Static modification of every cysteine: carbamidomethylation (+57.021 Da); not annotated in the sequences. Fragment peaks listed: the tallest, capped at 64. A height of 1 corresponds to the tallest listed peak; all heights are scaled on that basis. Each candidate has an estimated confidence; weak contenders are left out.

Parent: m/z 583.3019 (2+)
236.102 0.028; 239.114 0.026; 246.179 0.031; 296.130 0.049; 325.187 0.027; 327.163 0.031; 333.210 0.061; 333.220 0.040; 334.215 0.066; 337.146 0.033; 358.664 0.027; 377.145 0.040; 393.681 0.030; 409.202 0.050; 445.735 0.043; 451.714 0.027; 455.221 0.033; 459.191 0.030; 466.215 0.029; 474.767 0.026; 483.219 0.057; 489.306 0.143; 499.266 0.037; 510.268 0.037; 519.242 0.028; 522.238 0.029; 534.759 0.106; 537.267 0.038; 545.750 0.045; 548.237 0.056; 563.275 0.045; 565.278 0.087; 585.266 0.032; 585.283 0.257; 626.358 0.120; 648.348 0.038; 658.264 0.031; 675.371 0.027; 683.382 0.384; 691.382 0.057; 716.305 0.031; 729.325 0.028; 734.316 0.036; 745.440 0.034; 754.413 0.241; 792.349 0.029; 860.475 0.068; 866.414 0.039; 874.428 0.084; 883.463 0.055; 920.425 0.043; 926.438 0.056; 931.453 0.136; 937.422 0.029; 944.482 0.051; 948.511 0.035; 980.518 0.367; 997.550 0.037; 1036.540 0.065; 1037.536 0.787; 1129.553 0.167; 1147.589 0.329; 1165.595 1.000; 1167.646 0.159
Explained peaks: 246.179 -> y2 +VK, 333.210 -> y3 +S, 489.306 -> y5 +GV, 626.358 -> y6 +H, 683.382 -> y7 +G, 754.413 -> y8 +A, 883.463 -> y9 +E, 980.518 -> y10 +P, 1037.536 -> y11 +G, 483.219 -> b6, 734.316 -> b9 +GHG, 920.425 -> b11 +VS, 510.268 -> y11-18^2+, 522.238 -> b7-18, 716.305 -> b9-18, 358.664 -> b9-18^2+, 451.714 -> b11-18^2+, 455.221 -> a6, 1165.595 -> p
Best candidate: GAGPEAGHGVSVK (99%)
Modifications: none
Elemental formula: C49H80N16O17
Precursor mass error: +0.4 ppm
Backbone bonds with an ion: 10 of 12
Source protein: Bifunctional protein PutA (putA, A0A0H3C5Q1)
Residues: 225-237
Organism: Caulobacter vibrioides
Precursor neutral mass: 1164.589 Da
Order not fixed by the main ion series: G1-A2, V12-K13

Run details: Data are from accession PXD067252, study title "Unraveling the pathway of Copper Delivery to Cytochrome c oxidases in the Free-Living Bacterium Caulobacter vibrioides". The sample was prepared from Caulobacter vibrioides NA1000. Sample details: strain: NA1000; material: whole cells. Proteins were subjected to digestion with trypsin. The instrument used was timsTOF Pro.